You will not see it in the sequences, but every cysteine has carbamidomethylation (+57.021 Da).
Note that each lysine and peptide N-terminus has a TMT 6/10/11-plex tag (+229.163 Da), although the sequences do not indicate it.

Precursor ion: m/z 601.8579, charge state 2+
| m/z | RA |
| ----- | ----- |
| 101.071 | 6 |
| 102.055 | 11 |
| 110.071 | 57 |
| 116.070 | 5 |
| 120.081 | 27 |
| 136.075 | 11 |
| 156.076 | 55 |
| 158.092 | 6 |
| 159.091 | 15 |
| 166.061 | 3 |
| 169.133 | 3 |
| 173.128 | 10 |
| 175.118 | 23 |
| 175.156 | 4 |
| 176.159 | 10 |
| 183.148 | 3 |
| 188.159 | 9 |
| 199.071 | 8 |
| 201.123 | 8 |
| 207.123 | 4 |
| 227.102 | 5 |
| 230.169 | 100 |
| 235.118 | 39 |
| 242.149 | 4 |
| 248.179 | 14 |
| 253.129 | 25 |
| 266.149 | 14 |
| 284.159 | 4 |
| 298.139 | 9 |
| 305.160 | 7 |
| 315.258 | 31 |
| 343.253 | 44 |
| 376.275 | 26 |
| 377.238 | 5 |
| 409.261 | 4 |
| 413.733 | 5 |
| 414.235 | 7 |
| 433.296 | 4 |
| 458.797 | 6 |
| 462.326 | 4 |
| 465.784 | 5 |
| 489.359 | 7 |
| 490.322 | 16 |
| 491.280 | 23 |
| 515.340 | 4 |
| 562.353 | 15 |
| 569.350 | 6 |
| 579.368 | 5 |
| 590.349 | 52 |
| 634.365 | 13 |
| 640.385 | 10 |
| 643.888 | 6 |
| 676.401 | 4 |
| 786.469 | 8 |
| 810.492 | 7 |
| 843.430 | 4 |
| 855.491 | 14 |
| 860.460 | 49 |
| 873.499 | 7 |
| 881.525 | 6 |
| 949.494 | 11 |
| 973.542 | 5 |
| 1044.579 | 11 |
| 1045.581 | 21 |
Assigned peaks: y1 +R at 175.118, y6 at 634.365, y8 +PE at 860.460, b1 +L at 343.253, b3 +PE at 569.350, b4 +A at 640.385, b6 +LG at 810.492, b7 +A at 881.525, y1-NH3 at 158.092, y2-NH3 at 305.160, y8-NH3 at 843.430, a1 at 315.258, internal ALG at 242.149, internal PEA at 298.139, immonium E at 102.055, immonium F at 120.081, whole tag at 230.169
Suggested sequence: LPEALGAFR
Chance of being right: 0.99
Modifications: only the fixed ones; Chemical formula: C53[13C]4H92N13[15N]O14; Calculated monoisotopic mass: 1201.7022 Da; Matched intensity: 38%; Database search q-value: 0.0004; Source protein: LON peptidase N-terminal domain and RING finger protein 2 (LONRF2, Q1L5Z9); Location: 74-82; Species: Homo sapiens; Precursor neutral mass: 1201.701 Da

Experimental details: Sampled organism(s): Homo sapiens. Cells lysed in RapiGest/HEPES, reduced (DTT), alkylated (iodoacetamide), two-step trypsin digestion, iST desalting, TMT-10plex labelling, high-pH reversed-phase fractionation; nanoLC C18 on Q Exactive Plus, DDA top-10. Proteolysis was carried out with trypsin. MS2 fragmentation method: HCD.